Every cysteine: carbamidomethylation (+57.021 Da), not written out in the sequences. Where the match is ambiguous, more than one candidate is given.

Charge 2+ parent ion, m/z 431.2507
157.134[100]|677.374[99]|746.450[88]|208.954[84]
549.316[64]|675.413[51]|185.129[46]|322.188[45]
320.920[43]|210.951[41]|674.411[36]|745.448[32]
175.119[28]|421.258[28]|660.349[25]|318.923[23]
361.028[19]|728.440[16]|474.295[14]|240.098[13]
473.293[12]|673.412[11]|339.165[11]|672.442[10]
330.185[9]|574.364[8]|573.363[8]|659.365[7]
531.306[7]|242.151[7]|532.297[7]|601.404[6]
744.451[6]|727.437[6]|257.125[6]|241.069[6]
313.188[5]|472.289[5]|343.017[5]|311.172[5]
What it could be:
1. ALQQVFR (99%)
Modified residues: none
Bond coverage: 5 of 6
Protein: Kinesin-like protein KIF9 (KIF9, Q9HAQ2)
Residues the ladder does not order: A1-L2
Explained peaks:
157.134[100] "a2"|677.374[99] "y5"|746.450[88] "none"|208.954[84] "none"
549.316[64] "y4"|675.413[51] "none"|185.129[46] "b2"|322.188[45] "y2"
320.920[43] "none"|210.951[41] "none"|674.411[36] "none"|745.448[32] "none"
175.119[28] "y1"|421.258[28] "y3"|660.349[25] "y5-NH3"|318.923[23] "none"
361.028[19] "none"|728.440[16] "none"|474.295[14] "none"|240.098[13] "none"
473.293[12] "none"|673.412[11] "none"|339.165[11] "none"|672.442[10] "none"
330.185[9] "none"|574.364[8] "none"|573.363[8] "none"|659.365[7] "none"
531.306[7] "y4-H2O"|242.151[7] "int LQ"|532.297[7] "none"|601.404[6] "none"
744.451[6] "none"|727.437[6] "none"|257.125[6] "int QQ"|241.069[6] "none"
313.188[5] "b3"|472.289[5] "none"|343.017[5] "none"|311.172[5] "none"

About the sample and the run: Sample species: Homo sapiens. The protease used was trypsin. Fragmented by HCD.